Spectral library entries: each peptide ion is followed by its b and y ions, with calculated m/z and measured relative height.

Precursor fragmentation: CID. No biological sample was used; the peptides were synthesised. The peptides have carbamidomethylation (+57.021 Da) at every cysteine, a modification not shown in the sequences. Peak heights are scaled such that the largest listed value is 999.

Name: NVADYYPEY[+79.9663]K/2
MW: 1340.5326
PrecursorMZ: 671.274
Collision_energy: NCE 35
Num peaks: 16
214.119 130 b2
285.156 80 b3
390.142 60 y2
400.183 70 b4
519.185 10 y3
563.246 170 b5
564.718 70 y8²⁺
614.252 70 y9²⁺
616.238 569 y4
726.309 250 b6
779.301 410 y5
942.365 220 y6
952.405 30 b8
1057.391 370 y7
1128.429 999 y8
1195.434 20 b9

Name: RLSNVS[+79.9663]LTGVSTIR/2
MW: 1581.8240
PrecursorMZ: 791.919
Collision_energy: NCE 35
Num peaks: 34
270.192 330 b2
288.203 80 y2
357.224 150 b3
367.214 50 y7²⁺
389.251 130 y3
423.756 90 y8²⁺
471.267 210 b4
476.283 799 y4
507.255 30 y9²⁺
554.282 30 b10²⁺
556.789 90 y10²⁺
570.336 390 b5
575.351 170 y5
597.798 100 b11²⁺
613.811 140 y11²⁺
632.373 430 y6
648.321 110 b12²⁺
657.327 80 y12²⁺
704.863 150 b13²⁺
713.869 250 y13²⁺
737.334 210 b6
846.504 999 y8
850.418 100 b7
951.466 100 b8
1008.487 160 b9
1013.503 360 y9
1107.556 410 b10
1112.571 100 y10
1194.588 50 b11
1226.614 80 y11
1295.635 80 b12
1313.646 260 y12
1408.720 130 b13
1426.730 70 y13

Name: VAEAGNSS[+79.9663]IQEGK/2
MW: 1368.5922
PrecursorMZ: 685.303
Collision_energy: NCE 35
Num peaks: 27
204.134 160 y2
300.155 290 b3
333.177 480 y3
371.193 260 b4
414.679 50 y7²⁺
428.214 130 b5
461.235 969 y4
471.700 50 y8²⁺
500.211 30 y9²⁺
535.729 220 y10²⁺
542.257 719 b6
574.320 320 y5
600.251 889 y11²⁺
629.289 300 b7
635.769 979 y12²⁺
741.318 500 y6
796.287 50 b8
828.350 360 y7
909.371 140 b9
942.393 410 y8
999.414 929 y9
1037.430 300 b10
1070.451 999 y10
1166.473 210 b11
1199.494 130 y11
1223.494 130 b12
1270.531 50 y12

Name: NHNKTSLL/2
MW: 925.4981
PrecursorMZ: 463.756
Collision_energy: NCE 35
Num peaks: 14
245.186 113 y2
252.109 490 b2
332.218 151 y3
341.667 38 b6²⁺
366.152 132 b3
398.209 999 b7²⁺
406.735 659 y7²⁺
433.266 75 y4
494.247 75 b4
561.361 113 y5
595.295 75 b5
675.404 679 y6
682.327 94 b6
795.411 94 b7

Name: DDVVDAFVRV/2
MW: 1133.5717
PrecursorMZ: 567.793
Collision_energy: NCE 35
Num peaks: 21
231.061 30 b2
274.187 140 y2
296.184 70 y5²⁺
330.130 260 b3
353.698 20 y6²⁺
373.256 120 y3
403.232 30 y7²⁺
429.198 210 b4
452.766 80 y8²⁺
509.254 999 b9²⁺
510.280 500 y9²⁺
520.324 160 y4
544.225 130 b5
591.361 80 y5
615.262 100 b6
706.388 430 y6
762.330 80 b7
805.457 330 y7
861.399 140 b8
904.525 50 y8
1017.500 110 b9

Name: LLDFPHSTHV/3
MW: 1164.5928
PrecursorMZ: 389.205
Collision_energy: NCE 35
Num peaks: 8
227.175 90 b2
290.646 10 y5²⁺
339.172 70 y6²⁺
412.706 50 y7²⁺
470.220 999 y8²⁺
524.764 20 b9²⁺
526.762 270 y9²⁺
677.337 20 y6

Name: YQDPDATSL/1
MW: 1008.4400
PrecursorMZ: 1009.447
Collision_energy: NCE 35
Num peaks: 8
292.129 10 b2
407.156 50 b3
603.298 539 y6
619.236 70 b5
690.273 420 b6
718.325 340 y7
791.321 999 b7
878.353 470 b8

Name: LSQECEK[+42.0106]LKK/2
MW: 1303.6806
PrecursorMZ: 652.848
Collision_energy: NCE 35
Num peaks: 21
201.123 20 b2
275.208 90 y2
329.182 10 b3
388.292 70 y3
424.239 30 y6²⁺
458.225 70 b4
488.760 30 y7²⁺
552.790 440 y8²⁺
558.397 160 y4
579.795 10 b9²⁺
596.306 999 y9²⁺
618.255 30 b5
687.440 120 y5
747.298 30 b6
847.471 470 y6
917.403 120 b7
976.513 410 y7
1030.487 210 b8
1104.572 90 y8
1158.582 70 b9
1191.604 40 y9

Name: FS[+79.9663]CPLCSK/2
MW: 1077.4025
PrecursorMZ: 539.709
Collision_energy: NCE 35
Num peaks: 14
234.145 140 y2
315.074 290 b2
382.675 230 y6²⁺
394.175 559 y3
466.174 30 y7²⁺
475.105 190 b3
507.260 210 y4
572.157 10 b4
604.312 999 y5
685.242 80 b5
764.343 480 y6
845.272 20 b6
931.341 100 y7
932.304 40 b7

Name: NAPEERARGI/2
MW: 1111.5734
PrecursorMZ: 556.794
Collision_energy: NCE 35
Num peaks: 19
186.087 109 b2
283.140 47 b3
286.685 281 y5²⁺
345.224 47 y3
349.167 78 b6²⁺
351.206 999 y6²⁺
384.685 31 b7²⁺
412.183 47 b4
416.262 203 y4
462.736 718 b8²⁺
464.254 999 y8²⁺
491.247 265 b9²⁺
541.225 62 b5
572.363 281 y5
697.326 125 b6
701.405 140 y6
768.363 31 b7
830.448 31 y7
927.501 125 y8

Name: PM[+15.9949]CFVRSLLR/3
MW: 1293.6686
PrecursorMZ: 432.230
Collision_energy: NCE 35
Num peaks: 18
175.119 80 y1
201.147 10 y3²⁺
245.095 100 b2
288.203 30 y2
322.714 60 y5²⁺
372.248 160 y6²⁺
401.287 50 y3
404.186 90 b6²⁺
405.126 200 b3
445.782 160 y7²⁺
447.702 20 b7²⁺
488.319 100 y4
504.244 70 b8²⁺
525.797 999 y8²⁺
552.195 50 b4
560.786 30 b9²⁺
599.315 969 y9²⁺
651.263 10 b5

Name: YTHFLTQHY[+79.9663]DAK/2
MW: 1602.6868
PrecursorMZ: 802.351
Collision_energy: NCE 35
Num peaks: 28
265.118 10 b2
333.177 70 y3
382.192 10 b6²⁺
402.177 180 b3
446.222 30 b7²⁺
514.751 30 b8²⁺
528.232 10 y8²⁺
549.246 200 b4
576.207 200 y4
601.766 120 y9²⁺
636.266 80 b9²⁺
662.330 340 b5
670.295 999 y10²⁺
693.779 290 b10²⁺
713.265 280 y5
720.819 260 y11²⁺
729.298 639 b11²⁺
763.377 250 b6
891.436 150 b7
942.372 539 y7
1028.495 140 b8
1055.456 420 y8
1202.524 480 y9
1271.525 90 b9
1339.583 30 y10
1386.551 709 b10
1440.631 10 y11
1457.589 130 b11